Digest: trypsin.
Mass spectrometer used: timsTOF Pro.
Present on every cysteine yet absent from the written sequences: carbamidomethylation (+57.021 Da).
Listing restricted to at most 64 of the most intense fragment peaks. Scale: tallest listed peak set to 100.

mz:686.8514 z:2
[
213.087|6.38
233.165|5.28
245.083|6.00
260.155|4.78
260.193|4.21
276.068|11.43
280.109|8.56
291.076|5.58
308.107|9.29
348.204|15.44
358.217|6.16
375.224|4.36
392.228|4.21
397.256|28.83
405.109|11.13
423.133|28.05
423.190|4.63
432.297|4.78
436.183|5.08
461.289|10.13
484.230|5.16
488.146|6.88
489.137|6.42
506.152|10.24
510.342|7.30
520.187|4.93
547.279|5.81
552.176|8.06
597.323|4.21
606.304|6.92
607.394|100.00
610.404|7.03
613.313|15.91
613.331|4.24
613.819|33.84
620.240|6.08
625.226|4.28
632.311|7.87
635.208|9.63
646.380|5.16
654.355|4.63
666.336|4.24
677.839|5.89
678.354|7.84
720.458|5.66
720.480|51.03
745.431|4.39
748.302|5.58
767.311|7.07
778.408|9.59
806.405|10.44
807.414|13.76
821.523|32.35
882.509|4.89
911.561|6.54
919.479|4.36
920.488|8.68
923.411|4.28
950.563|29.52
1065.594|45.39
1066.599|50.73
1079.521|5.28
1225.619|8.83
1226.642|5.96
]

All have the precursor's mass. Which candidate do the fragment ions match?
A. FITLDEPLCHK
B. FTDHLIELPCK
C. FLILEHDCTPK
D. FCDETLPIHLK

The answer is D. Matched b and y fragment ions: 2 for A, 2 for B, 2 for C and 13 for D.

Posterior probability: 0.99
Peak identities:
260.193: y2
280.109: a2
308.107: b2
348.204: internal PIH
397.256: y3
405.109: internal CDE
423.133: b3
461.289: internal LPIH
506.152: internal CDET
510.342: y4
552.176: b4
607.394: y5
613.313: y10++
635.208: b5-H2O
677.839: p-H2O++
720.480: y6
748.302: b6-H2O
821.523: y7
950.563: y8
1065.594: y9
1066.599: y9 iso1
1225.619: y10